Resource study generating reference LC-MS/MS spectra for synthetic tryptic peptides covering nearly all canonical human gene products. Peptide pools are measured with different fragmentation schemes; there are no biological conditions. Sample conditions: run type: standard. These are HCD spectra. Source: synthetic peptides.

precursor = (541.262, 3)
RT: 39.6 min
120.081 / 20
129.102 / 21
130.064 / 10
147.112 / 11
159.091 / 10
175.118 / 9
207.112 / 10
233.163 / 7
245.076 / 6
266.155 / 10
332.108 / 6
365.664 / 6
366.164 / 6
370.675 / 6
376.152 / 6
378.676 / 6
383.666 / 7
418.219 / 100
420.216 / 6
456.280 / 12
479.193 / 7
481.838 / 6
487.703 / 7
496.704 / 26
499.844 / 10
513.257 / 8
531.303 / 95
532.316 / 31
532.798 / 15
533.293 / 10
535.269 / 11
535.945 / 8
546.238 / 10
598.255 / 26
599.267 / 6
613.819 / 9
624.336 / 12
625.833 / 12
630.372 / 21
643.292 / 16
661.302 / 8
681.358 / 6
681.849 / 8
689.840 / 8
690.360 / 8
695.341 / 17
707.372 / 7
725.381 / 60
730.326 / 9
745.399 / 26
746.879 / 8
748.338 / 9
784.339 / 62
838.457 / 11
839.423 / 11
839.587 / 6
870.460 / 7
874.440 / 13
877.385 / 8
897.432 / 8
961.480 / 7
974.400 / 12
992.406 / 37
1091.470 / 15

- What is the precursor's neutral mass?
  First m/z − 1.00728, then × 3: 1620.764 Da.

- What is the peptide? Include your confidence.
  - ENRNFSEDVLGWR, probability 0.99

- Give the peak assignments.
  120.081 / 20 immonium F
129.102 / 21 ?
130.064 / 10 ?
147.112 / 11 ?
159.091 / 10 immonium W
175.118 / 9 y1
207.112 / 10 ?
233.163 / 7 ?
245.076 / 6 int. ED
266.155 / 10 y4++
332.108 / 6 int. SED
365.664 / 6 b6-H2O++
366.164 / 6 b6-NH3++
370.675 / 6 ?
376.152 / 6 ?
378.676 / 6 ?
383.666 / 7 ?
418.219 / 100 y3
420.216 / 6 ?
456.280 / 12 ?
479.193 / 7 ?
481.838 / 6 ?
487.703 / 7 b8-H2O++
496.704 / 26 b8++
499.844 / 10 ?
513.257 / 8 ?
531.303 / 95 y4
532.316 / 31 ?
532.798 / 15 ?
533.293 / 10 ?
535.269 / 11 ?
535.945 / 8 ?
546.238 / 10 b9++
598.255 / 26 ?
599.267 / 6 ?
613.819 / 9 ?
624.336 / 12 ?
625.833 / 12 ?
630.372 / 21 y5
643.292 / 16 b5-H2O
661.302 / 8 b5
681.358 / 6 ?
681.849 / 8 ?
689.840 / 8 y11++
690.360 / 8 ?
695.341 / 17 ?
707.372 / 7 ?
725.381 / 60 ?
730.326 / 9 b6-H2O
745.399 / 26 y6
746.879 / 8 y12++
748.338 / 9 b6
784.339 / 62 ?
838.457 / 11 ?
839.423 / 11 ?
839.587 / 6 ?
870.460 / 7 ?
874.440 / 13 y7
877.385 / 8 b7
897.432 / 8 ?
961.480 / 7 y8
974.400 / 12 b8-H2O
992.406 / 37 b8
1091.470 / 15 b9

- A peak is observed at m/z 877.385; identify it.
  m/z 877.385: b7, the first 7 residues (ENRNFSE), charge 1+.